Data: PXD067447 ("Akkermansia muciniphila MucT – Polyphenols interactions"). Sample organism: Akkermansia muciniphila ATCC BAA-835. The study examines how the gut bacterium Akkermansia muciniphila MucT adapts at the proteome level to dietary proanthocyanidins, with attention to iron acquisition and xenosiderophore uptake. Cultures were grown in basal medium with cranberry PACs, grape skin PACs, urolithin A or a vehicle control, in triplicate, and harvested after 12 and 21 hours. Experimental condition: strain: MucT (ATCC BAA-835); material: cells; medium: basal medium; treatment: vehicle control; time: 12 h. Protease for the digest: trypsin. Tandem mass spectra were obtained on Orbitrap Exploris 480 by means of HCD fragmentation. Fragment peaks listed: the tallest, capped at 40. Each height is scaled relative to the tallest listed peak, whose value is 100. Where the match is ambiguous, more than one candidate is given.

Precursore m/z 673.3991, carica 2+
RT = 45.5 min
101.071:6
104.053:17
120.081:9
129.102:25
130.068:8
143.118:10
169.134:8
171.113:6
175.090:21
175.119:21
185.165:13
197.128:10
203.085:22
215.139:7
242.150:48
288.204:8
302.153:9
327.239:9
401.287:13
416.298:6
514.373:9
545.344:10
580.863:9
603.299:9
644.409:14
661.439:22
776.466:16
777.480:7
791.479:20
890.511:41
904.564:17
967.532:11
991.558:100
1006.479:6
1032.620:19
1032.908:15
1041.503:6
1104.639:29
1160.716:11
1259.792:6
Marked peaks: {"y1 +R": 175.119, "y2 +L": 288.204, "y3 +L": 401.287, "y4 +L": 514.373, "y5 +F": 661.439, "y6 +D": 776.466, "y7 +N": 890.511, "y8 +T": 991.558, "y9 +L": 1104.639, "b3 +AGL": 242.150, "y5-NH3": 644.409, "a2": 101.071, "internal-GL-CO": 143.118, "internal-GL": 171.113, "internal-LT-H2O": 197.128, "internal-LT": 215.139, "imm F": 120.081}
Top candidate: AGLLTNDFLLLR, high, 99%
PTMs: none; Chemical formula: C62H104N16O17; Mass error: +5.3 ppm; Matched intensity: 57%; Measured neutral mass: 1344.784 Da; Order not shown by the fragments: A1-L3